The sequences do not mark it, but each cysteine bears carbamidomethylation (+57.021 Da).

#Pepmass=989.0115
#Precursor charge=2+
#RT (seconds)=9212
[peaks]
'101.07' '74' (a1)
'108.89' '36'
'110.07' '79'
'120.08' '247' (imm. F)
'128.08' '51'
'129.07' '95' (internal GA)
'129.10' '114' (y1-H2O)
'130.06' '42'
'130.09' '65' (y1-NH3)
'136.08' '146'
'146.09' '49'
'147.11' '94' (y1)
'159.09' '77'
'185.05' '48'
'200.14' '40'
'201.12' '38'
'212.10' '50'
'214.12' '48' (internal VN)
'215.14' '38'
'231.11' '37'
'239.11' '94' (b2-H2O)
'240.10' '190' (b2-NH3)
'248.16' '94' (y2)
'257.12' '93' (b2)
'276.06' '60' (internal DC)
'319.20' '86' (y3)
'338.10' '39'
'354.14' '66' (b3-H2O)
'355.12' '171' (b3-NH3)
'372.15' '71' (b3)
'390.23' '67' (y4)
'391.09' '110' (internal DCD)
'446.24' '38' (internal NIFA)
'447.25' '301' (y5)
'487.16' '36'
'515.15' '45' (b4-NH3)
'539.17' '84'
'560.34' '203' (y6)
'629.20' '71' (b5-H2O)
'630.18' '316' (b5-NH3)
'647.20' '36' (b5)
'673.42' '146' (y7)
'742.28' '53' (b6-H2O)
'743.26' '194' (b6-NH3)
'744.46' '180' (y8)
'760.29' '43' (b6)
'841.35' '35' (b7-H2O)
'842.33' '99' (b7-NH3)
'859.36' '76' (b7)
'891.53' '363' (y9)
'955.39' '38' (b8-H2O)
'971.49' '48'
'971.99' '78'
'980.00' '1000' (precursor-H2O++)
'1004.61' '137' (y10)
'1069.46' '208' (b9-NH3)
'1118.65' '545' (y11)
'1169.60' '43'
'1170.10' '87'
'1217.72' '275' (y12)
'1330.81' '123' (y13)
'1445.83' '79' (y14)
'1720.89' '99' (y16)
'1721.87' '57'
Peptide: QQDCDLVNIFALLGAATK
Match probability: 99%
Alternative assignments: n/a
Modifications: only the fixed ones | Chemical formula: C86H141N23O28S | Error: +2.4 ppm | Explained intensity: 84% | Source protein: Adenylosuccinate lyase (bma-adsl-1, A0A0I9N4H5) | Position in protein: 246-263 | Protein's organism: Brugia malayi | Observed mass: 1976.008 Da

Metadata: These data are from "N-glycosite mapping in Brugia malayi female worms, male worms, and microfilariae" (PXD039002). Sample source (organism): Brugia malayi. The sample: material: microfilariae; time: microfilariae; treatment: PNGase F deglycosylation in 18O water; extract: total tryptic peptides (no enrichment). The proteins had been digested by trypsin. Measured on Q Exactive (HCD).